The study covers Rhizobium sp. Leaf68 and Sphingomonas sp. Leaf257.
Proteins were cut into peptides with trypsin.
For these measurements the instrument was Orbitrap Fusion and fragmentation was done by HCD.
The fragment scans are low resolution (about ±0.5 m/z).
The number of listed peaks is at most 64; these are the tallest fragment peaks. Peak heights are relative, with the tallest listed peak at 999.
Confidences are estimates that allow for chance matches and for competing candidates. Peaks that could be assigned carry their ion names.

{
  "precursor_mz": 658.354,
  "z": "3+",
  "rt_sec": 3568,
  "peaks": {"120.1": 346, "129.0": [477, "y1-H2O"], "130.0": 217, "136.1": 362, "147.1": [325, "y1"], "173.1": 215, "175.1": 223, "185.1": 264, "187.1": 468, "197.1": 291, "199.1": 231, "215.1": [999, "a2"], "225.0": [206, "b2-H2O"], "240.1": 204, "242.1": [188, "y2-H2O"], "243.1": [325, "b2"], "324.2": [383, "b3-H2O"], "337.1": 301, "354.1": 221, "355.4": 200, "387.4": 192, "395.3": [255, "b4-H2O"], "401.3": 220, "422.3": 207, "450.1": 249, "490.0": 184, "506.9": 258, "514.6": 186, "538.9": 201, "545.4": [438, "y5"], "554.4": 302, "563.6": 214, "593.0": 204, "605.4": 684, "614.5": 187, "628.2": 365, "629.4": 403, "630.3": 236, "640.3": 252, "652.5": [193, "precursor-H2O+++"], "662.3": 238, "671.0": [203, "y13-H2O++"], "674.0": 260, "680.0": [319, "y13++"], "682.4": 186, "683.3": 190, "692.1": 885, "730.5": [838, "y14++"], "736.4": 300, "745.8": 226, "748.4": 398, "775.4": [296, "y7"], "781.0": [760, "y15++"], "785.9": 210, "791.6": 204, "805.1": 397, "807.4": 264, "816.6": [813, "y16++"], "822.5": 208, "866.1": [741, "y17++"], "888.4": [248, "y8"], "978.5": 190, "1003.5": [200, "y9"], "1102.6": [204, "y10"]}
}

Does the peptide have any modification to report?
No modification to report.

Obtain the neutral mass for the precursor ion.
By the relation M = (m/z − 1.00728) × 3, M is 1972.040 Da.

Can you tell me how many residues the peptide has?
Number of residues: 19.

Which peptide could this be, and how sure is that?
1. EIVATTGAKVDIDDEGVIK (99%)

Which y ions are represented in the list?
y1, y5, y7, y8, y9, y10, y13, y14, y15, y16 and y17.

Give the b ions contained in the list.
b2.

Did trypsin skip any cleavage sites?
The missed-cleavage count is 1, with no cut after K9.